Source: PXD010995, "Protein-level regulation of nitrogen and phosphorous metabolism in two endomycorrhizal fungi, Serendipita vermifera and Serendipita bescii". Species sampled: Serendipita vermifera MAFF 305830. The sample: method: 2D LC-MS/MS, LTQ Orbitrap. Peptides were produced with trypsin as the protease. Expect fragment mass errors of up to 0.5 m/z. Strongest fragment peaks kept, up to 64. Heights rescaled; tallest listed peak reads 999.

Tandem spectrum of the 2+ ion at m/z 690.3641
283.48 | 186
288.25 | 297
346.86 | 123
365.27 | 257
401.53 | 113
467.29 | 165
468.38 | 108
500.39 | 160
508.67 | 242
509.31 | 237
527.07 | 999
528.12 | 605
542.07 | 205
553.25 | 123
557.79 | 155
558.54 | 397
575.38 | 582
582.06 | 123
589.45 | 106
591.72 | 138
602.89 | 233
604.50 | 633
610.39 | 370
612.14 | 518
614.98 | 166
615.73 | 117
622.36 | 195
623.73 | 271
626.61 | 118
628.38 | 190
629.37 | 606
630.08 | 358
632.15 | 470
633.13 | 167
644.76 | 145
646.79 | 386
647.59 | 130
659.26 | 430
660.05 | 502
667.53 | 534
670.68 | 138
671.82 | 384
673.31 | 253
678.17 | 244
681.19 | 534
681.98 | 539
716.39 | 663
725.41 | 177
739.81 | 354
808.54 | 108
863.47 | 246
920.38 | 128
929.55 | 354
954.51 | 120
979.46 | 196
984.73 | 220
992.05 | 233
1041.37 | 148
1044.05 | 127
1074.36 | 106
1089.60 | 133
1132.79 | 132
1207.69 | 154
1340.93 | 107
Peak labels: [(288.25, "y2"), (401.53, "y3"), (500.39, "y4"), (604.50, "y10++"), (681.19, "precursor-H2O++"), (716.39, "y6"), (863.47, "b8-NH3"), (929.55, "y8"), (979.46, "b9"), (1207.69, "y10")]
Candidate sequences:
#1 TAYDNVDTVLIR (99%)
Mods: none
Formula: C60H98N16O21
Calculated monoisotopic mass: 1378.7092 Da
Mass error: +3.2 ppm
Backbone bonds with an ion: 6 of 11
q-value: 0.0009
Protein: Isocitrate dehydrogenase [NAD] subunit 2, mitochondrial (M408DRAFT_17254, A0A0C3B059)
Taxon: Serendipita vermifera